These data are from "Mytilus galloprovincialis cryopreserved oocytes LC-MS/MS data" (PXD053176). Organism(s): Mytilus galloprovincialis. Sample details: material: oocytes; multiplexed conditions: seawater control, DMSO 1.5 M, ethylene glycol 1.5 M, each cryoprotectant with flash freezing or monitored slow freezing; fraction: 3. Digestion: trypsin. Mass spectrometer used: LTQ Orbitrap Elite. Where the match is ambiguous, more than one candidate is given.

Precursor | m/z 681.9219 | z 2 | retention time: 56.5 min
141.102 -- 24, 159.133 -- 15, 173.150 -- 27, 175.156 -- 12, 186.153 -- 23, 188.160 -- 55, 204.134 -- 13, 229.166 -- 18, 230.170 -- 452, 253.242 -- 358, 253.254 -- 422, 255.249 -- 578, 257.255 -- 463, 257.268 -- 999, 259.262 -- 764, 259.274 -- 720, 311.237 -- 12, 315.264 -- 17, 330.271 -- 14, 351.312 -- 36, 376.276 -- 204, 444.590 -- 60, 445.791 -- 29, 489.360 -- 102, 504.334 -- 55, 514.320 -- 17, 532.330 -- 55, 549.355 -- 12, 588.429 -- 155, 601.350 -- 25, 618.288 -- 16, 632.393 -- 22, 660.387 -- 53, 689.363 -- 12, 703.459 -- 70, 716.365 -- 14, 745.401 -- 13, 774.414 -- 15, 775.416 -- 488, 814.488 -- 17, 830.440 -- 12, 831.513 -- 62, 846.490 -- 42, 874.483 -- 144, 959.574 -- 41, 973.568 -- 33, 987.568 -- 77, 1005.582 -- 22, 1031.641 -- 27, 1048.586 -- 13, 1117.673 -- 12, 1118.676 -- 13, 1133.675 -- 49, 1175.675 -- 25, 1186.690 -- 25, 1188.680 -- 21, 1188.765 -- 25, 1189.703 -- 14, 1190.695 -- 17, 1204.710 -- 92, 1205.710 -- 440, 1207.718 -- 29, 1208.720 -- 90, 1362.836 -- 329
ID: SSK(+229.16)QDVIK(+229.16) 99%
Modifications: a TMT 6/10/11-plex tag on K3 and a TMT 6/10/11-plex tag on K8
Formula: C54[13C]8H109N13[15N]2O18
Calculated mass: 1361.8284 Da
Mass error: +0.6 ppm
Share of listed intensity explained: 30%
Cleavages seen: 6 of 7
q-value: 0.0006
Protein match: Vitellogenin (MGAL_10B083961, A0A8B6F3S5)
Organism: Mytilus galloprovincialis
What each peak is: tag ion at 230.170, y1+ at 376.276, y2+ at 489.360, a3+ at 504.334, b3-H2O+ at 514.320, b3+ at 532.330, y3+ at 588.429, a4+ at 632.393, b4+ at 660.387, y4+ at 703.459, b5+ at 775.416, y5-NH3+ at 814.488, y5+ at 831.513, a6+ at 846.490, b6+ at 874.483, a7+ at 959.574, b7+ at 987.568, y6+ at 1188.765, precursor+ at 1362.836